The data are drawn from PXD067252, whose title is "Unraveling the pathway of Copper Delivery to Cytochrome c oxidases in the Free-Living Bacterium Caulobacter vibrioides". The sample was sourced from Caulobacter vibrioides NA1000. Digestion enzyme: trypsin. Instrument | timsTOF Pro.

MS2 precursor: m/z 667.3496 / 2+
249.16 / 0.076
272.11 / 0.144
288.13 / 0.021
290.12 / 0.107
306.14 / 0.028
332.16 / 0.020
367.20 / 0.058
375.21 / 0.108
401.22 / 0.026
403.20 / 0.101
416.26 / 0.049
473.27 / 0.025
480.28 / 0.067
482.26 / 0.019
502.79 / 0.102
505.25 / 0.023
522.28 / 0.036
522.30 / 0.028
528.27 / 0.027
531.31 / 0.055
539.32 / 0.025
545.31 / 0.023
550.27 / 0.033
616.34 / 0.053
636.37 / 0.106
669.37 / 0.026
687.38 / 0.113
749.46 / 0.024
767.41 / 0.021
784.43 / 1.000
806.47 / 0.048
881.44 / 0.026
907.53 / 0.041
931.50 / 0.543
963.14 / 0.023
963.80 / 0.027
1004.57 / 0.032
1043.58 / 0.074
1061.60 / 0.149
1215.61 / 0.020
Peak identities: y3 = 416.26, y4 = 545.31, y5 = 616.34, y6 = 687.38, y7 = 784.43, y8 = 931.50, b3 = 290.12, b4 = 403.20, b5 = 550.27, y4-NH3 = 528.27, y6-H2O = 669.37, y7-NH3 = 767.41, b3-H2O = 272.11, a4 = 375.21, internal SMI = 332.16
Peptide: ASMIFPAAELQR
Assignment confidence: 0.99
Other candidates: none
Chemical formula: C59H96N16O17S; Precursor mass error: -1.0 ppm; Explained intensity: 67%; Cleavages seen: 7 of 11; Protein: TolB protein (CCNA_00115, A0A0H3C2S9); Residues: 779-790; Observed mass: 1332.685 Da; Order taken from the database: A1-M3, L10-R12